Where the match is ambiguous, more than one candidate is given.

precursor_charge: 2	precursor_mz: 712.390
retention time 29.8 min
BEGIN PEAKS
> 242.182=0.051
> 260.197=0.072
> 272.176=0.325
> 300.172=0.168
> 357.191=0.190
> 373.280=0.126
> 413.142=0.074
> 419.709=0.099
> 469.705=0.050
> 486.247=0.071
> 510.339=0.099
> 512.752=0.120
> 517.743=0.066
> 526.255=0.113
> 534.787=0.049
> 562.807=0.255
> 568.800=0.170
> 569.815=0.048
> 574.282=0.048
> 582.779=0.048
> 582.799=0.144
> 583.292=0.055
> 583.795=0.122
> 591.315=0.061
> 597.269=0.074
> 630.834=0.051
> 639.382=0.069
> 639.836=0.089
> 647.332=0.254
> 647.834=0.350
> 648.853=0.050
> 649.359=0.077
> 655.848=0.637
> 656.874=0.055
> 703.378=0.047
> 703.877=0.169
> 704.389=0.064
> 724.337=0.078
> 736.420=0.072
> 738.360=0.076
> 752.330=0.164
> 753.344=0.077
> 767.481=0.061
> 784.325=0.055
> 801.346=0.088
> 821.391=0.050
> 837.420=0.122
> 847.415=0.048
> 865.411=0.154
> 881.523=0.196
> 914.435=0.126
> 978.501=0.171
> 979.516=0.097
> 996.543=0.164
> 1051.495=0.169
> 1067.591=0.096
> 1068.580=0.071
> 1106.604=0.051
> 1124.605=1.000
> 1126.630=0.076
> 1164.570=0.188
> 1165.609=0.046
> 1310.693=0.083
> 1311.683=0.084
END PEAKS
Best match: IWGADNKEHLLK
Certainty: 99%
Could also be: none in contention
Elemental formula: C65H102N18O18
Intensity explained: 65%
Cleavages seen: 10 of 11
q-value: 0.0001
What each peak is: 260.197 [y2], 373.280 [y3], 510.339 [y4], 639.382 [y5], 767.481 [y6], 881.523 [y7], 996.543 [y8], 1067.591 [y9], 1124.605 [y10], 562.807 [y10(2+)], 1310.693 [y11], 655.848 [y11(2+)], 300.172 [b2], 357.191 [b3], 914.435 [b8], 1051.495 [b9], 526.255 [b9(2+)], 1164.570 [b10], 582.799 [b10(2+)], 979.516 [y8-17], 1106.604 [y10-18], 647.332 [y11-17(2+)], 517.743 [b9-17(2+)], 574.282 [b10-17(2+)], 630.834 [b11-17(2+)], 272.176 [a2], 703.378 [precursor-18(2+)], 703.877 [precursor-17(2+)], 647.834 [y11-17(2+) 13C]

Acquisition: Sample: Adineta vaga. Sample conditions: material: whole animal soluble protein extract. Proteins were proteolysed with trypsin. Spectrometer: timsTOF Pro.